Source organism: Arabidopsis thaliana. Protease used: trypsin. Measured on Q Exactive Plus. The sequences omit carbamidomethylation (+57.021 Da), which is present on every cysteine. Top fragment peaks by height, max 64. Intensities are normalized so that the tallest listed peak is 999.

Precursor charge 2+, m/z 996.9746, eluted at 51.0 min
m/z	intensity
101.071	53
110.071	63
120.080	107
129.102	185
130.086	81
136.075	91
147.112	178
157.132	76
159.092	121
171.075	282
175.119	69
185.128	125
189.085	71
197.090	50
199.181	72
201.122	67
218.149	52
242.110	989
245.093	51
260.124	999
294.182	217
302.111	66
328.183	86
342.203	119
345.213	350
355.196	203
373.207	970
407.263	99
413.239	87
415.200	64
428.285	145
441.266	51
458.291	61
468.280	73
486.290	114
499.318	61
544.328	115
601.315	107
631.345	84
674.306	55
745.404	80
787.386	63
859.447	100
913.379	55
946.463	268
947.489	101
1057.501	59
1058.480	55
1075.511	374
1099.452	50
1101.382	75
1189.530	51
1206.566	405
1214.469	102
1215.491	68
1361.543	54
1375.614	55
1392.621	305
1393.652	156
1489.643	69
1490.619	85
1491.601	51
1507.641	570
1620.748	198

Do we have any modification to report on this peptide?
No, nothing to report.

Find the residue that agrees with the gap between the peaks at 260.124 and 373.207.
A residue mass of 113.084, that of leucine or isoleucine (L/I), matches the observed gap of 113.083.

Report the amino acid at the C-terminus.
K, lysine.

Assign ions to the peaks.
110.071 imm H
120.080 imm F
129.102 y1-H2O
130.086 y1-NH3
147.112 y1
157.132 int AL-CO
159.092 imm W
171.075 b2-H2O
185.128 int AL
189.085 b2
242.110 b3-H2O
260.124 b3
294.182 y2
302.111 int DW
342.203 int LID
345.213 a4
355.196 b4-H2O
373.207 b4
407.263 y3
413.239 int ALID
468.280 b5-H2O
486.290 b5
544.328 y4
601.315 b6
631.345 y5
745.404 y6
787.386 b7
859.447 y7
946.463 y8
1057.501 y9-H2O
1058.480 y9-NH3
1075.511 y9
1189.530 y10-NH3
1206.566 y10
1375.614 y11-NH3
1392.621 y11
1489.643 y12-H2O
1490.619 y12-NH3
1507.641 y12
1620.748 y13

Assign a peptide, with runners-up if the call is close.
{"STALIDWMESNNSHIFK": "99%"}